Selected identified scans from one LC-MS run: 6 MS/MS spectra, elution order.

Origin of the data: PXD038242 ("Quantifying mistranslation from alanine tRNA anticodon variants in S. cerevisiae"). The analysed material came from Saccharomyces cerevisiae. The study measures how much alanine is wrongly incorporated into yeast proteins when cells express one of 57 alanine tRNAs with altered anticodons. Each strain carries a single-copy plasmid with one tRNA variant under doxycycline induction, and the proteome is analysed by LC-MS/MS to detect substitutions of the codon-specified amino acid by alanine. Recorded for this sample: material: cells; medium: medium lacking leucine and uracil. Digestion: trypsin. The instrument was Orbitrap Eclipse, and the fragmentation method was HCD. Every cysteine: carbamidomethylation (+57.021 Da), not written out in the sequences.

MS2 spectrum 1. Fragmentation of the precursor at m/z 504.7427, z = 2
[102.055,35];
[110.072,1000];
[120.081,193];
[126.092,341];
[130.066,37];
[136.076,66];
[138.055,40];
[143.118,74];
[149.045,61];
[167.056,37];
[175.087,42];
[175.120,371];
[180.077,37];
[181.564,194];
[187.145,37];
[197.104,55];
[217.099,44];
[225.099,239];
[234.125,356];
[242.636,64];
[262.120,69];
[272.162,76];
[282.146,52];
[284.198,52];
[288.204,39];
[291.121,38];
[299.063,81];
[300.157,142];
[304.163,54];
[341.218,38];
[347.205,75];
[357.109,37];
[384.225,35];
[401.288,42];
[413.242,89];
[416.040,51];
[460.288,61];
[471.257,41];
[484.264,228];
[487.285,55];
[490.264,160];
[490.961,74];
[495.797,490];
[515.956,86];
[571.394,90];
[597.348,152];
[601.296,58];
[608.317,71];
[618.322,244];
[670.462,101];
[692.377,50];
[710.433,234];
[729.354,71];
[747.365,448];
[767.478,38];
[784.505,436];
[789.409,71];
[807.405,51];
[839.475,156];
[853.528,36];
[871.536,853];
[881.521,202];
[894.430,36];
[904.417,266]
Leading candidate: NSDTMATIR
ID confidence: 0.90
Precursor mass error: +0.3 ppm | From protein: Protein ECM7 (ECM7, Q06200) | Organism: Saccharomyces cerevisiae
Assigned peaks:
[102.055,35] <unknown>;
[110.072,1000] <unknown>;
[120.081,193] <unknown>;
[126.092,341] <unknown>;
[130.066,37] <unknown>;
[136.076,66] <unknown>;
[138.055,40] <unknown>;
[143.118,74] <unknown>;
[149.045,61] <unknown>;
[167.056,37] <unknown>;
[175.087,42] <unknown>;
[175.120,371] <y1>;
[180.077,37] <unknown>;
[181.564,194] <unknown>;
[187.145,37] <unknown>;
[197.104,55] <unknown>;
[217.099,44] <unknown>;
[225.099,239] <unknown>;
[234.125,356] <unknown>;
[242.636,64] <unknown>;
[262.120,69] <unknown>;
[272.162,76] <unknown>;
[282.146,52] <unknown>;
[284.198,52] <unknown>;
[288.204,39] <y2>;
[291.121,38] <unknown>;
[299.063,81] <unknown>;
[300.157,142] <unknown>;
[304.163,54] <unknown>;
[341.218,38] <unknown>;
[347.205,75] <unknown>;
[357.109,37] <unknown>;
[384.225,35] <unknown>;
[401.288,42] <unknown>;
[413.242,89] <unknown>;
[416.040,51] <unknown>;
[460.288,61] <y4>;
[471.257,41] <unknown>;
[484.264,228] <unknown>;
[487.285,55] <unknown>;
[490.264,160] <unknown>;
[490.961,74] <unknown>;
[495.797,490] <unknown>;
[515.956,86] <unknown>;
[571.394,90] <unknown>;
[597.348,152] <unknown>;
[601.296,58] <unknown>;
[608.317,71] <unknown>;
[618.322,244] <unknown>;
[670.462,101] <unknown>;
[692.377,50] <y6>;
[710.433,234] <unknown>;
[729.354,71] <unknown>;
[747.365,448] <unknown>;
[767.478,38] <unknown>;
[784.505,436] <unknown>;
[789.409,71] <unknown>;
[807.405,51] <y7>;
[839.475,156] <unknown>;
[853.528,36] <unknown>;
[871.536,853] <unknown>;
[881.521,202] <unknown>;
[894.430,36] <y8>;
[904.417,266] <unknown>

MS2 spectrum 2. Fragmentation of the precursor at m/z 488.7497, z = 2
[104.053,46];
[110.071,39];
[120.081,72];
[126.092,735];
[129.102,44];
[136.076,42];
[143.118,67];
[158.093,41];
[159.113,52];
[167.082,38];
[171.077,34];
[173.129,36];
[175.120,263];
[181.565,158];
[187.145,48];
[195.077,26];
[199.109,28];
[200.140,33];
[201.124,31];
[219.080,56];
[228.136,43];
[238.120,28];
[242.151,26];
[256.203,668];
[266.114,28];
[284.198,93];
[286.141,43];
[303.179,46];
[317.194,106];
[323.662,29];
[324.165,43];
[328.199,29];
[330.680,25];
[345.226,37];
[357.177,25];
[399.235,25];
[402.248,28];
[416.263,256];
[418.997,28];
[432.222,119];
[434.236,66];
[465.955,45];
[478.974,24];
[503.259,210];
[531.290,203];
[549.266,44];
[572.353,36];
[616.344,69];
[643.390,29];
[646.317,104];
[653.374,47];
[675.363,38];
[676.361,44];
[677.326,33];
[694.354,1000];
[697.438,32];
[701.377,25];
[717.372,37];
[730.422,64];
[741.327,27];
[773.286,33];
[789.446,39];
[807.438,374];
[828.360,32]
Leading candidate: DMSAK[+42.0106]VAGR
ID confidence: 0.90
Precursor mass error: +4.2 ppm | From protein: Alpha-1,3-mannosyltransferase MNN1 (MNN1, P39106) | Organism: Saccharomyces cerevisiae
Assigned peaks:
[104.053,46] <immonium M>;
[110.071,39] <unknown>;
[120.081,72] <unknown>;
[126.092,735] <immonium K(ac)-NH3>;
[129.102,44] <unknown>;
[136.076,42] <unknown>;
[143.118,67] <immonium K(ac)>;
[158.093,41] <y1-NH3>;
[159.113,52] <unknown>;
[167.082,38] <unknown>;
[171.077,34] <unknown>;
[173.129,36] <unknown>;
[175.120,263] <y1>;
[181.565,158] <unknown>;
[187.145,48] <unknown>;
[195.077,26] <unknown>;
[199.109,28] <unknown>;
[200.140,33] <unknown>;
[201.124,31] <unknown>;
[219.080,56] <a2>;
[228.136,43] <unknown>;
[238.120,28] <unknown>;
[242.151,26] <unknown>;
[256.203,668] <unknown>;
[266.114,28] <unknown>;
[284.198,93] <unknown>;
[286.141,43] <unknown>;
[303.179,46] <y3>;
[317.194,106] <unknown>;
[323.662,29] <unknown>;
[324.165,43] <unknown>;
[328.199,29] <unknown>;
[330.680,25] <unknown>;
[345.226,37] <unknown>;
[357.177,25] <unknown>;
[399.235,25] <unknown>;
[402.248,28] <y4>;
[416.263,256] <unknown>;
[418.997,28] <unknown>;
[432.222,119] <unknown>;
[434.236,66] <unknown>;
[465.955,45] <unknown>;
[478.974,24] <unknown>;
[503.259,210] <unknown>;
[531.290,203] <unknown>;
[549.266,44] <unknown>;
[572.353,36] <y5>;
[616.344,69] <unknown>;
[643.390,29] <y6>;
[646.317,104] <unknown>;
[653.374,47] <unknown>;
[675.363,38] <unknown>;
[676.361,44] <unknown>;
[677.326,33] <unknown>;
[694.354,1000] <unknown>;
[697.438,32] <unknown>;
[701.377,25] <unknown>;
[717.372,37] <unknown>;
[730.422,64] <y7>;
[741.327,27] <unknown>;
[773.286,33] <unknown>;
[789.446,39] <unknown>;
[807.438,374] <unknown>;
[828.360,32] <unknown>

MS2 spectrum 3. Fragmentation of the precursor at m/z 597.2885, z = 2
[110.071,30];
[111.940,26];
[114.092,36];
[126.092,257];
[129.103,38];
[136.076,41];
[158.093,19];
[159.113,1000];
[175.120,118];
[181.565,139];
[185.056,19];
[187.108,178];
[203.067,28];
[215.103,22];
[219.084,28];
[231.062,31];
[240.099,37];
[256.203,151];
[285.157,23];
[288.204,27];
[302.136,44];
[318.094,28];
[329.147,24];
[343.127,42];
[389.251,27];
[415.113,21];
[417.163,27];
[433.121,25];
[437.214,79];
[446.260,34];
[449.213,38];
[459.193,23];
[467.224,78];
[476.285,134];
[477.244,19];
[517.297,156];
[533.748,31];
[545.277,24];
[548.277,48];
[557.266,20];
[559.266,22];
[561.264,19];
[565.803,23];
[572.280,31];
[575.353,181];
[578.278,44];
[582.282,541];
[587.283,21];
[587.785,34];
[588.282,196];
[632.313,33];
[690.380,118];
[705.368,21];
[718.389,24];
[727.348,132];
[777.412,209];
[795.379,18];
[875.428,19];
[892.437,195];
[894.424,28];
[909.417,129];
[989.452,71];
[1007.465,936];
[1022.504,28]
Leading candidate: SVDDSDVSTLR
ID confidence: 0.99
Precursor mass error: +4.4 ppm | From protein: Glycerophosphocholine phosphodiesterase GDE1 (GDE1, Q02979) | Organism: Saccharomyces cerevisiae
Assigned peaks:
[110.071,30] <unknown>;
[111.940,26] <unknown>;
[114.092,36] <unknown>;
[126.092,257] <unknown>;
[129.103,38] <unknown>;
[136.076,41] <unknown>;
[158.093,19] <y1-NH3>;
[159.113,1000] <a2>;
[175.120,118] <y1>;
[181.565,139] <unknown>;
[185.056,19] <internal DS-H2O>;
[187.108,178] <b2>;
[203.067,28] <internal DS>;
[215.103,22] <internal VD>;
[219.084,28] <unknown>;
[231.062,31] <internal DD>;
[240.099,37] <unknown>;
[256.203,151] <unknown>;
[285.157,23] <unknown>;
[288.204,27] <y2>;
[302.136,44] <b3>;
[318.094,28] <internal DDS>;
[329.147,24] <unknown>;
[343.127,42] <unknown>;
[389.251,27] <y3>;
[415.113,21] <unknown>;
[417.163,27] <b4>;
[433.121,25] <internal DDSD>;
[437.214,79] <unknown>;
[446.260,34] <unknown>;
[449.213,38] <unknown>;
[459.193,23] <unknown>;
[467.224,78] <unknown>;
[476.285,134] <y4>;
[477.244,19] <unknown>;
[517.297,156] <unknown>;
[533.748,31] <unknown>;
[545.277,24] <unknown>;
[548.277,48] <unknown>;
[557.266,20] <unknown>;
[559.266,22] <unknown>;
[561.264,19] <unknown>;
[565.803,23] <unknown>;
[572.280,31] <unknown>;
[575.353,181] <y5>;
[578.278,44] <unknown>;
[582.282,541] <unknown>;
[587.283,21] <unknown>;
[587.785,34] <unknown>;
[588.282,196] <precursor-H2O^2+>;
[632.313,33] <unknown>;
[690.380,118] <y6>;
[705.368,21] <unknown>;
[718.389,24] <unknown>;
[727.348,132] <unknown>;
[777.412,209] <y7>;
[795.379,18] <unknown>;
[875.428,19] <unknown>;
[892.437,195] <y8>;
[894.424,28] <unknown>;
[909.417,129] <unknown>;
[989.452,71] <y9-H2O>;
[1007.465,936] <y9>;
[1022.504,28] <unknown>

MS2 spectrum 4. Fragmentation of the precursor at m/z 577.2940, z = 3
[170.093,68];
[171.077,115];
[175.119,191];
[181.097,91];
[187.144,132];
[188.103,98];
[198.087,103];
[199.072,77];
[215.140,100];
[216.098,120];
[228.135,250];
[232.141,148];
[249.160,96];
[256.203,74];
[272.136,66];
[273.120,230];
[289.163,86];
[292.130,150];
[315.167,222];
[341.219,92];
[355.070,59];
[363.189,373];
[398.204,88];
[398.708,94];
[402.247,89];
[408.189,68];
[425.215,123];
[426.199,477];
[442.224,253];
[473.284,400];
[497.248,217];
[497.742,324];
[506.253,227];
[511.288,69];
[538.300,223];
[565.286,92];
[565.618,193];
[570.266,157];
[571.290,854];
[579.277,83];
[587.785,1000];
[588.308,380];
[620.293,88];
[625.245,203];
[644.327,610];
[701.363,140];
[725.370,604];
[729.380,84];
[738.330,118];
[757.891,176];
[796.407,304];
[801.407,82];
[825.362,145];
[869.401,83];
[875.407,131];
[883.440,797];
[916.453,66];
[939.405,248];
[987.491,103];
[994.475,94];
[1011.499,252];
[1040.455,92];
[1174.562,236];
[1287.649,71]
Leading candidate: QSGK[+42.0106]IYQSAHDAINR
ID confidence: 0.99
Precursor mass error: +3.4 ppm | From protein: Long-chain-fatty-acid--CoA ligase 1 (FAA1, P30624) | Organism: Saccharomyces cerevisiae
Assigned peaks:
[170.093,68] <unknown>;
[171.077,115] <unknown>;
[175.119,191] <y1>;
[181.097,91] <unknown>;
[187.144,132] <unknown>;
[188.103,98] <a2>;
[198.087,103] <b2-H2O>;
[199.072,77] <b2-NH3>;
[215.140,100] <unknown>;
[216.098,120] <b2>;
[228.135,250] <internal GK[+42.0106]>;
[232.141,148] <unknown>;
[249.160,96] <unknown>;
[256.203,74] <unknown>;
[272.136,66] <y2-NH3>;
[273.120,230] <b3>;
[289.163,86] <y2>;
[292.130,150] <internal YQ>;
[315.167,222] <internal SGK[+42.0106]>;
[341.219,92] <internal GK[+42.0106]I>;
[355.070,59] <unknown>;
[363.189,373] <y6^2+>;
[398.204,88] <unknown>;
[398.708,94] <y7^2+>;
[402.247,89] <y3>;
[408.189,68] <unknown>;
[425.215,123] <b4-H2O>;
[426.199,477] <b4-NH3>;
[442.224,253] <y8^2+>;
[473.284,400] <y4>;
[497.248,217] <y9-H2O^2+>;
[497.742,324] <y9-NH3^2+>;
[506.253,227] <y9^2+>;
[511.288,69] <unknown>;
[538.300,223] <b5-H2O>;
[565.286,92] <unknown>;
[565.618,193] <unknown>;
[570.266,157] <unknown>;
[571.290,854] <precursor-H2O^3+>;
[579.277,83] <y10-NH3^2+>;
[587.785,1000] <y10^2+>;
[588.308,380] <y5>;
[620.293,88] <b11-H2O^2+>;
[625.245,203] <unknown>;
[644.327,610] <y11^2+>;
[701.363,140] <b6-H2O>;
[725.370,604] <y6>;
[729.380,84] <y12^2+>;
[738.330,118] <unknown>;
[757.891,176] <y13^2+>;
[796.407,304] <y7>;
[801.407,82] <y14^2+>;
[825.362,145] <unknown>;
[869.401,83] <unknown>;
[875.407,131] <unknown>;
[883.440,797] <y8>;
[916.453,66] <b8-H2O>;
[939.405,248] <unknown>;
[987.491,103] <b9-H2O>;
[994.475,94] <y9-NH3>;
[1011.499,252] <y9>;
[1040.455,92] <unknown>;
[1174.562,236] <y10>;
[1287.649,71] <y11>

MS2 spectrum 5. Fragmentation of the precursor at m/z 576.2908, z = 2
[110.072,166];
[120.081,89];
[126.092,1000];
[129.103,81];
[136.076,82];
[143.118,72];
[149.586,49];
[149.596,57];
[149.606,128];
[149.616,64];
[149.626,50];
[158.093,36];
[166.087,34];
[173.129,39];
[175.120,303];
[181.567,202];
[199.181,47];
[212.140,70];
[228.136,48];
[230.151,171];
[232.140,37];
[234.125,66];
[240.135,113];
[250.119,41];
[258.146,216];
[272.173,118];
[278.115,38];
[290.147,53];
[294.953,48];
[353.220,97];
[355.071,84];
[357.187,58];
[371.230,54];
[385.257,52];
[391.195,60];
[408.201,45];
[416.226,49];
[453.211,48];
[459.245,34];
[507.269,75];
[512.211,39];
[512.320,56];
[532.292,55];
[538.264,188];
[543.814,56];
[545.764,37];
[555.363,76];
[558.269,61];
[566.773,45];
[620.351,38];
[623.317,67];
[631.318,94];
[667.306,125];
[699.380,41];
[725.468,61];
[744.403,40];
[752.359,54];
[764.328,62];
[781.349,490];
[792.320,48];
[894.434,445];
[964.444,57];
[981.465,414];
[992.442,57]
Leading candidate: K[+42.0106]SINEFTDR
ID confidence: 0.98
Precursor mass error: +4.5 ppm | From protein: Peroxisome proliferation transcriptional regulator (PIP2, P52960) | Organism: Saccharomyces cerevisiae
Assigned peaks:
[110.072,166] <unknown>;
[120.081,89] <immonium F>;
[126.092,1000] <immonium K(ac)-NH3>;
[129.103,81] <unknown>;
[136.076,82] <unknown>;
[143.118,72] <a1>;
[149.586,49] <unknown>;
[149.596,57] <unknown>;
[149.606,128] <unknown>;
[149.616,64] <unknown>;
[149.626,50] <unknown>;
[158.093,36] <y1-NH3>;
[166.087,34] <unknown>;
[173.129,39] <unknown>;
[175.120,303] <y1>;
[181.567,202] <unknown>;
[199.181,47] <unknown>;
[212.140,70] <unknown>;
[228.136,48] <internal IN>;
[230.151,171] <a2>;
[232.140,37] <unknown>;
[234.125,66] <unknown>;
[240.135,113] <b2-H2O>;
[250.119,41] <unknown>;
[258.146,216] <b2>;
[272.173,118] <unknown>;
[278.115,38] <unknown>;
[290.147,53] <y2>;
[294.953,48] <unknown>;
[353.220,97] <b3-H2O>;
[355.071,84] <unknown>;
[357.187,58] <unknown>;
[371.230,54] <b3>;
[385.257,52] <unknown>;
[391.195,60] <y3>;
[408.201,45] <unknown>;
[416.226,49] <unknown>;
[453.211,48] <unknown>;
[459.245,34] <unknown>;
[507.269,75] <unknown>;
[512.211,39] <unknown>;
[512.320,56] <unknown>;
[532.292,55] <unknown>;
[538.264,188] <y4>;
[543.814,56] <unknown>;
[545.764,37] <unknown>;
[555.363,76] <unknown>;
[558.269,61] <unknown>;
[566.773,45] <unknown>;
[620.351,38] <unknown>;
[623.317,67] <unknown>;
[631.318,94] <unknown>;
[667.306,125] <y5>;
[699.380,41] <unknown>;
[725.468,61] <unknown>;
[744.403,40] <unknown>;
[752.359,54] <unknown>;
[764.328,62] <y6-NH3>;
[781.349,490] <y6>;
[792.320,48] <unknown>;
[894.434,445] <y7>;
[964.444,57] <y8-NH3>;
[981.465,414] <y8>;
[992.442,57] <unknown>

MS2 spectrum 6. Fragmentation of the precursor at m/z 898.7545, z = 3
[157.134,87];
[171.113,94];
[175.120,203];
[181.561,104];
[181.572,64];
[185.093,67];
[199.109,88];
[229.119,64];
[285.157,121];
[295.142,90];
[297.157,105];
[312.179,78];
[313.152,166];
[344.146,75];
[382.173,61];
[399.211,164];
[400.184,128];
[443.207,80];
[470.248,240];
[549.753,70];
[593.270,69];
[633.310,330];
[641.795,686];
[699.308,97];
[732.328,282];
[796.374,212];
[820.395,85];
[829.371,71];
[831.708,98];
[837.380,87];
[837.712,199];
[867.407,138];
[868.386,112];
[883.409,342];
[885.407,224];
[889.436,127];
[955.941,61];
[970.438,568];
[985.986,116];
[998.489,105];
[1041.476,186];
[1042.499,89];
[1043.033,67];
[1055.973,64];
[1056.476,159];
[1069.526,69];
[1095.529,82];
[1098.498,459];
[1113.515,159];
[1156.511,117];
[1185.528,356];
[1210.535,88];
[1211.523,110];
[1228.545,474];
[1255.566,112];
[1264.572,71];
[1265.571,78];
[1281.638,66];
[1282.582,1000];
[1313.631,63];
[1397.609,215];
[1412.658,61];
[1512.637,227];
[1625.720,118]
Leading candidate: LAPTNSGGSGGK[+42.0106]LDDPSGASSYYASHR
ID confidence: 0.99
Precursor mass error: +3.7 ppm | From protein: LAS seventeen-binding protein 3 (LSB3, P43603) | Organism: Saccharomyces cerevisiae
Assigned peaks:
[157.134,87] <a2>;
[171.113,94] <internal PT-CO>;
[175.120,203] <y1>;
[181.561,104] <unknown>;
[181.572,64] <unknown>;
[185.093,67] <internal PS>;
[199.109,88] <internal PT>;
[229.119,64] <internal LD>;
[285.157,121] <internal GGK[+42.0106]>;
[295.142,90] <internal PTN-H2O>;
[297.157,105] <unknown>;
[312.179,78] <y2>;
[313.152,166] <internal PTN>;
[344.146,75] <internal LDD>;
[382.173,61] <unknown>;
[399.211,164] <y3>;
[400.184,128] <internal PTNS>;
[443.207,80] <unknown>;
[470.248,240] <y4>;
[549.753,70] <y10^2+>;
[593.270,69] <y11^2+>;
[633.310,330] <y5>;
[641.795,686] <y12^2+>;
[699.308,97] <y13^2+>;
[732.328,282] <unknown>;
[796.374,212] <y6>;
[820.395,85] <unknown>;
[829.371,71] <unknown>;
[831.708,98] <unknown>;
[837.380,87] <y25^3+>;
[837.712,199] <y25^3+ iso1>;
[867.407,138] <unknown>;
[868.386,112] <unknown>;
[883.409,342] <y7>;
[885.407,224] <unknown>;
[889.436,127] <unknown>;
[955.941,61] <unknown>;
[970.438,568] <y8>;
[985.986,116] <unknown>;
[998.489,105] <unknown>;
[1041.476,186] <y9>;
[1042.499,89] <unknown>;
[1043.033,67] <unknown>;
[1055.973,64] <y21^2+>;
[1056.476,159] <y21^2+ iso1>;
[1069.526,69] <b12>;
[1095.529,82] <unknown>;
[1098.498,459] <y10>;
[1113.515,159] <unknown>;
[1156.511,117] <y23^2+>;
[1185.528,356] <y11>;
[1210.535,88] <unknown>;
[1211.523,110] <unknown>;
[1228.545,474] <unknown>;
[1255.566,112] <y25^2+>;
[1264.572,71] <y12-H2O>;
[1265.571,78] <y12-H2O iso1>;
[1281.638,66] <unknown>;
[1282.582,1000] <y12>;
[1313.631,63] <unknown>;
[1397.609,215] <y13>;
[1412.658,61] <b15>;
[1512.637,227] <y14>;
[1625.720,118] <y15>